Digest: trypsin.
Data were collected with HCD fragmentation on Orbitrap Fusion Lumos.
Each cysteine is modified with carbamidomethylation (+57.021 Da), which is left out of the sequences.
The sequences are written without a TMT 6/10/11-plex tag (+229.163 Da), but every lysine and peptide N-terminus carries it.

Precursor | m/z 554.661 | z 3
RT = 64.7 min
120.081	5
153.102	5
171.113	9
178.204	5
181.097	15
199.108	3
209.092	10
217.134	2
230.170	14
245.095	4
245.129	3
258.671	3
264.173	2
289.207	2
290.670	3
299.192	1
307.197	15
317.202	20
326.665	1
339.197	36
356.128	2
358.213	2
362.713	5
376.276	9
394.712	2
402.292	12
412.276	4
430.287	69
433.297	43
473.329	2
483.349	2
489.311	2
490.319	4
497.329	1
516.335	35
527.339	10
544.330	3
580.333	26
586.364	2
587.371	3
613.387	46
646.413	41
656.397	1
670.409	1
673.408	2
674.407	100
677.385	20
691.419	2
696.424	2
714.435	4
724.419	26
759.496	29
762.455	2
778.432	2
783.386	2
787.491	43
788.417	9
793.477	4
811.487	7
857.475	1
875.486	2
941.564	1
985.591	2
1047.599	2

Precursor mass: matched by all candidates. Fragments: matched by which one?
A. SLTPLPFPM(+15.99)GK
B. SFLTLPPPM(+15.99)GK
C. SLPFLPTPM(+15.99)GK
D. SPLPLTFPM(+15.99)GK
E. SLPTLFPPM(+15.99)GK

Choice C, SLPFLPTPM(+15.99)GK. Matched b and y ions: 9 for A, 8 for B, 14 for C, 9 for D and 10 for E.

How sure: confident, 99%
Labelled peaks: y1 376.276, y2 433.297, y3 580.333, y3(2+) 290.670, y4 677.385, y4(2+) 339.197, y5 778.432, y6 875.486, b1 317.202, b2 430.287, b3 527.339, b4 674.407, b5 787.491, b7 985.591, y3-64 516.335, y3-64(2+) 258.671, y4-64 613.387, y4-64(2+) 307.197, y5-64 714.435, y6-64 811.487, y6-18 857.475, b2-18 412.276, b4-18 656.397, a1 289.207, a2 402.292, a4 646.413, a5 759.496, int PT-28 171.113, int PT-18 181.097, int PT 199.108, int PF-28 217.134, int PM(+15.99) 245.095, int PF 245.129, int LPF 358.213, imm(F) 120.081, intact tag 230.170